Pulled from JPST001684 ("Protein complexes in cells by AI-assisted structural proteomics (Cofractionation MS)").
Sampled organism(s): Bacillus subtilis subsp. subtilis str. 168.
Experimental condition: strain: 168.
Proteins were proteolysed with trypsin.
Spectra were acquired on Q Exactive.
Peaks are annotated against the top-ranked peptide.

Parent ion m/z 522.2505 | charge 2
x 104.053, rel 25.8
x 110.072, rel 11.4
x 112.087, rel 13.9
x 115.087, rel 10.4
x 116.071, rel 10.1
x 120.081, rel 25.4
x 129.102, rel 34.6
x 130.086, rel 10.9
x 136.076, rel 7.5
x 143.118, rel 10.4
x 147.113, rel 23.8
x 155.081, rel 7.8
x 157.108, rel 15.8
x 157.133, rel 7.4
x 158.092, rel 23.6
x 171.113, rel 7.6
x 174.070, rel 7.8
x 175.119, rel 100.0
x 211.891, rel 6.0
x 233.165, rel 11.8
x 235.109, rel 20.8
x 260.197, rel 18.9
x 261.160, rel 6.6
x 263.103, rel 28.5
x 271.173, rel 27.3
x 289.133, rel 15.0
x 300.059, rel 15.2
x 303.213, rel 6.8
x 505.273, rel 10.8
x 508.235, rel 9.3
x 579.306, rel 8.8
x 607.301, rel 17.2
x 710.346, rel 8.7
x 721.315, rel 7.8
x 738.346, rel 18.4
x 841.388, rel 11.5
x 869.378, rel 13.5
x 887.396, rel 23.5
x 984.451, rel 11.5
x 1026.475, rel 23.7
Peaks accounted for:
immonium M	104.053
immonium R-NH3	112.087
immonium Y	136.076
y1-H2O	157.108
y1-NH3	158.092
y1	175.119
y2-NH3	289.133
b4	508.235
a5	579.306
b5	607.301
a6	710.346
b6-NH3	721.315
b6	738.346
a7	841.388
b7	869.378
y7	887.396
Peptide: RGMYVMMR
Estimated probability: 0.99
Calculated mass: 1042.4874 Da
Matched intensity: 47%
Bond coverage: 5 of 7
Protein: Adenine deaminase (adeC, P39761)